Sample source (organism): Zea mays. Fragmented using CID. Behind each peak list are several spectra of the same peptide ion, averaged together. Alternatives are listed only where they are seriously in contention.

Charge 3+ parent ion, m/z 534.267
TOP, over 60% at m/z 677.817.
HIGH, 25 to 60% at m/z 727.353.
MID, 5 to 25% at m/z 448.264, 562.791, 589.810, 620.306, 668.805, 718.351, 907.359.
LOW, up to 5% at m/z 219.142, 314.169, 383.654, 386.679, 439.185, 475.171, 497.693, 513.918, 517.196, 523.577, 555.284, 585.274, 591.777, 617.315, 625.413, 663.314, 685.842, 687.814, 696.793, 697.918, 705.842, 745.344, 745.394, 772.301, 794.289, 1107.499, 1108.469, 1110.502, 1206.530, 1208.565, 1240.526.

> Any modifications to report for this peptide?
None.

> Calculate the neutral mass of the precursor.
The expression (m/z − 1.00728) × 3 evaluates to 1599.779 Da.

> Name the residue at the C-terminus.
K, lysine.

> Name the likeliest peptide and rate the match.
1. FVDDERDYLSLTK, 99%

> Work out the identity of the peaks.
  219.142 a2
  439.185 b7²⁺
  448.264 y4
  562.791 y9²⁺
  620.306 y10²⁺
  668.805 b11-NH3²⁺
  677.817 y11²⁺
  718.351 y12-H2O²⁺
  727.353 y12²⁺
  1240.526 b10